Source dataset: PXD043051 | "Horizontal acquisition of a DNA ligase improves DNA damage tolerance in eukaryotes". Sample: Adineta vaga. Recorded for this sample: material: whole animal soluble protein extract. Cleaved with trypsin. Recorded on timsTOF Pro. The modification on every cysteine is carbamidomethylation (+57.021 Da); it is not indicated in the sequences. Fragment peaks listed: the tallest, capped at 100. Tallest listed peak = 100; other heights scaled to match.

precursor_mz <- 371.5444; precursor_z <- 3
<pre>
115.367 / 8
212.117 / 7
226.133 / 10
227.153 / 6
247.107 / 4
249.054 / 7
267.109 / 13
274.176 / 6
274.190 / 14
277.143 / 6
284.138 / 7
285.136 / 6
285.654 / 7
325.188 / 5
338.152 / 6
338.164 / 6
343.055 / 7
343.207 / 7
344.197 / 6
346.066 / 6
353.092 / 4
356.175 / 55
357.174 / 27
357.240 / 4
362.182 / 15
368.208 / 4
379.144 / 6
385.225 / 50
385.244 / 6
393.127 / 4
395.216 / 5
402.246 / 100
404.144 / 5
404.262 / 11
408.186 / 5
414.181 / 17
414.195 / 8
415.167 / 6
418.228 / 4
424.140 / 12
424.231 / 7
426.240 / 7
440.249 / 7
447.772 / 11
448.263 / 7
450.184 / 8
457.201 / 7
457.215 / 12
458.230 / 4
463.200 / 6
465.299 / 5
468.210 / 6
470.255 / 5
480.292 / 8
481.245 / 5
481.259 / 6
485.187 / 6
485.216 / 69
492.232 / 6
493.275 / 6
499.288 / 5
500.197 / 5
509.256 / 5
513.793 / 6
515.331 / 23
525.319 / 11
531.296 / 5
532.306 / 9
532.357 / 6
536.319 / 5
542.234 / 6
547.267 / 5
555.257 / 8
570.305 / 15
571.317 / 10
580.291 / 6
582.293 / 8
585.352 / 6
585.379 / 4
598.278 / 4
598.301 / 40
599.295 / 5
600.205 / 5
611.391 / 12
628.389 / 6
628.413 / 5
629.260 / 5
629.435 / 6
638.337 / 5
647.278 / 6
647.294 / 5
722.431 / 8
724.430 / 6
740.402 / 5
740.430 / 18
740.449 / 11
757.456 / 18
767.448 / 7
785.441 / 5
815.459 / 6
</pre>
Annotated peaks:
267.109 → internal HE
274.190 → y2+
285.136 → internal FH
338.164 → b3-H2O+
356.175 → b3+
385.225 → y3-NH3+
402.246 → y3+
414.181 → internal FHE
485.216 → b4+
493.275 → internal HELL
515.331 → y4+
570.305 → a5+
580.291 → b5-H2O+
598.301 → b5+
611.391 → y5-NH3+
628.413 → y5+
740.430 → y6-NH3+
757.456 → y6+
Putative IDs:
#1 AFHELLQVR (98%)
PTMs: none | Elemental formula: C51H81N15O13 | Cleavages seen: 5 of 8 | Neutral mass: 1111.611 Da